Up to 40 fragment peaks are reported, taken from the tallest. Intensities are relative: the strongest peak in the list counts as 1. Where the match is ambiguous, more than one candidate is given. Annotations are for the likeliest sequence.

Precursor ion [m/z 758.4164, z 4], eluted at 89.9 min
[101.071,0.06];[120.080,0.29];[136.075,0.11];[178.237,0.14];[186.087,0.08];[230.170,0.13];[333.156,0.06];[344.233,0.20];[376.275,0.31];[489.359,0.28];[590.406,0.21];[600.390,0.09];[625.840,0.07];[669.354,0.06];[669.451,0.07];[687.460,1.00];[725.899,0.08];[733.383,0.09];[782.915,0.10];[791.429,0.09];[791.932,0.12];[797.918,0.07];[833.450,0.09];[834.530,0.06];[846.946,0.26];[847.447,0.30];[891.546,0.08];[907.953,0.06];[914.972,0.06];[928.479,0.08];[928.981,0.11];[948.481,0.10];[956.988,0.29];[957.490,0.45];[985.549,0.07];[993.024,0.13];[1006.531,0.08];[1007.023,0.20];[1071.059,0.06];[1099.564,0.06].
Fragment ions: {"y1": 376.28, "y2": 489.36, "y3": 590.41, "y4": 687.46, "y4 2+": 344.23, "y5": 834.53, "y6": 891.55, "b8": 985.55, "b10 2+": 625.84, "b11 2+": 669.35, "b12 2+": 725.90, "b14 2+": 782.92, "b15 2+": 846.95, "b16 2+": 928.48, "b17 2+": 956.99, "b18 2+": 1006.53, "y4-H2O": 669.45, "b17-NH3 2+": 948.48, "int(GQ)": 186.09, "int(QGF)": 333.16, "imm Q": 101.07, "imm F": 120.08, "imm Y": 136.08, "cleaved tag": 230.17, "b15 2+ M+1": 847.45, "b16 2+ M+1": 928.98, "b17 2+ M+1": 957.49}
Match: VGAVDADK[+229.1629]HQSLGGQYGVQGFPTIK[+229.1629] [99%]
Molecular formula: C130[13C]8H218N34[15N]2O40 | Intensity explained: 80% | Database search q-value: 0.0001 | Organism: Felis catus

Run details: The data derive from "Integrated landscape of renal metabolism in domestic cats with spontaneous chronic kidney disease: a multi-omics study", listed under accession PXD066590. organism=Felis catus. The sample: material: kidney medulla. Digested with trypsin. Instrument | Orbitrap Fusion Lumos.